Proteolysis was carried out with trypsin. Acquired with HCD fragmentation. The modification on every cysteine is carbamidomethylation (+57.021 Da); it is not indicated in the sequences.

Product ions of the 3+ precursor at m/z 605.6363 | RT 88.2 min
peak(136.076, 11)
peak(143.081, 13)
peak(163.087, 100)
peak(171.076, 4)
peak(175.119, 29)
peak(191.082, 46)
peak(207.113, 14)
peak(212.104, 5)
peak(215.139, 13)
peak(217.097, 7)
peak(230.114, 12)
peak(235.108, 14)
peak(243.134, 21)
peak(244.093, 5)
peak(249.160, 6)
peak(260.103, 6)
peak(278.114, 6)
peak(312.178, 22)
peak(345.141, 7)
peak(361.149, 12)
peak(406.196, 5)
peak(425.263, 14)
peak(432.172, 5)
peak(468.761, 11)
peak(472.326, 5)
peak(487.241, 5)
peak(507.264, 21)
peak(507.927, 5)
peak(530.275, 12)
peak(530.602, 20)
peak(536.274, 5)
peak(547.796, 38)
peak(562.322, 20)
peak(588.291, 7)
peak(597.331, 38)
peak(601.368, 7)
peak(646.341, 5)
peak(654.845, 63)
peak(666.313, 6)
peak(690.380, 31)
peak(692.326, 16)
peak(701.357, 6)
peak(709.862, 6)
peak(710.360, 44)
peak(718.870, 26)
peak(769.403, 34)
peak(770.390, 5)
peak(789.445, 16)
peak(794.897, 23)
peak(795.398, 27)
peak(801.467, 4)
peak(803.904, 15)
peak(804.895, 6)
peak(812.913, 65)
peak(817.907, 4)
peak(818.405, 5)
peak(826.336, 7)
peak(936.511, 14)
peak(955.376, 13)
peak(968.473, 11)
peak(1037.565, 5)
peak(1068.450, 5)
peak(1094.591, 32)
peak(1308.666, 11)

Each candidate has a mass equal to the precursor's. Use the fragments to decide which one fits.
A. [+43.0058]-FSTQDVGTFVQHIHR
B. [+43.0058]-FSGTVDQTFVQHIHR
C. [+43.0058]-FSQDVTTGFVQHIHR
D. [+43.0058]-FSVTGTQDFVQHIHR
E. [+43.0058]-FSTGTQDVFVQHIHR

Candidate A: [+43.0058]-FSTQDVGTFVQHIHR. b and y ions that find a matching peak: 19 for A, 13 for B, 14 for C, 12 for D and 13 for E.

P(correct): 0.99
Peak assignments: 163.087 [a1], 175.119 [y1], 191.082 [b1], 212.104 [internal TQ-H2O], 230.114 [internal TQ], 244.093 [internal QD], 260.103 [b2-H2O], 278.114 [b2], 312.178 [y2], 345.141 [internal TQD], 361.149 [b3-H2O], 425.263 [y3], 432.172 [internal STQD], 468.761 [y7++], 547.796 [y9++], 562.322 [y4], 597.331 [y10++], 654.845 [y11++], 690.380 [y5], 709.862 [y12-H2O++], 710.360 [y12-NH3++], 718.870 [y12++], 769.403 [y13++], 789.445 [y6], 803.904 [y14-H2O++], 812.913 [y14++], 936.511 [y7], 1037.565 [y8], 1094.591 [y9], 1308.666 [y11]